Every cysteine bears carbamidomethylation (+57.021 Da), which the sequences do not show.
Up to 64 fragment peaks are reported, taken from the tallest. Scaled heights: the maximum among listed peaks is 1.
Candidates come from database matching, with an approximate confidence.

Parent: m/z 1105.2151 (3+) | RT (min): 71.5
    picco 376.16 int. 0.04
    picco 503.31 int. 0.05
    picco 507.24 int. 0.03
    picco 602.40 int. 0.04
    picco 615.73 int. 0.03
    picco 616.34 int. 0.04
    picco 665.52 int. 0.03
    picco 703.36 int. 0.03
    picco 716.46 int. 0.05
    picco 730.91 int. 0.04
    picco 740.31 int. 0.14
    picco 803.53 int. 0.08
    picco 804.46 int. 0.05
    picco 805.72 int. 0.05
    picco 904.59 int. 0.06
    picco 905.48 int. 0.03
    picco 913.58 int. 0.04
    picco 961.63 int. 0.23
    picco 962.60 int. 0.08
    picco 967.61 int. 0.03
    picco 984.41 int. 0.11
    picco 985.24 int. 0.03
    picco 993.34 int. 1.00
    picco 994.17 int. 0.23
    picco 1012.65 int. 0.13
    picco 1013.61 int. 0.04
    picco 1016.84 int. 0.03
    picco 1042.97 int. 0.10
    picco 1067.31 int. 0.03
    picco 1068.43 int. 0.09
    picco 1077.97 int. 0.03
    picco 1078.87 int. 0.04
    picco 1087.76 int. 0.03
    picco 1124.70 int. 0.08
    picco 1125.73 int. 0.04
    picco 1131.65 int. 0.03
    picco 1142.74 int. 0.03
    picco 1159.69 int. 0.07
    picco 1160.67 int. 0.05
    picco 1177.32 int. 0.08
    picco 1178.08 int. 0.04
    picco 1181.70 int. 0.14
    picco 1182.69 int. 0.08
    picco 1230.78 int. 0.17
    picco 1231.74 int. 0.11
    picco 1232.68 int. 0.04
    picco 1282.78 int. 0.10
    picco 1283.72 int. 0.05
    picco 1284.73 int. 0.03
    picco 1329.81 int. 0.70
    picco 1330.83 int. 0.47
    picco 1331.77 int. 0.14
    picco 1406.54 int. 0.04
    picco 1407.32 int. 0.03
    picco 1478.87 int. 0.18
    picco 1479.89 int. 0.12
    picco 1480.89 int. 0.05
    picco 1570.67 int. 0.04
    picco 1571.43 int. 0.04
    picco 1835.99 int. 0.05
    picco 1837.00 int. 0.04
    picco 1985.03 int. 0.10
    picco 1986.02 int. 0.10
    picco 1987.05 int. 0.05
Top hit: VVHYADLDVFAVPYDMPVTGYGTSNVNTLR (confidence 99%)
Formula: C150H225N37O46S | Monoisotopic mass: 3312.6125 Da | Mass error: +3.3 ppm | Explained intensity: 82% | Measured neutral mass: 3312.623 Da
Peak annotations: 503.31 is y4; 602.40 is y5; 716.46 is y6; 803.53 is y7; 904.59 is y8; 961.63 is y9; 1124.70 is y10; 1181.70 is y11; 1282.78 is y12; 1478.87 is y14; 740.31 is y14²⁺; 805.72 is y15²⁺; 1985.03 is y18; 993.34 is y18²⁺; 1042.97 is y19²⁺; 913.58 is b8; 1012.65 is b9; 1159.69 is b10; 1230.78 is b11; 1329.81 is b12; 665.52 is b12²⁺; 1835.99 is b16; 1016.84 is b18²⁺; 1067.31 is b19²⁺; 1177.32 is b21²⁺; 1406.54 is b26²⁺; 1570.67 is b29²⁺; 984.41 is y18-H2O²⁺ or y18-NH3²⁺; 804.46 is y7 M+1; 905.48 is y8 M+1; 962.60 is y9 M+1; 1013.61 is b9 M+1; 1125.73 is y10 M+1; 1160.67 is b10 M+1; 1182.69 is y11 M+1; 1231.74 is b11 M+1; 1283.72 is y12 M+1; 1330.83 is b12 M+1; 1479.89 is y14 M+1; 1837.00 is b16 M+1; 1986.02 is y18 M+1

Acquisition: The specimen is from Cutibacterium granulosum DSM 20700. Digestion: trypsin. MS/MS on Orbitrap Fusion Lumos, fragmentation by CID. Low-resolution MS/MS; allow 0.5 m/z on fragment masses.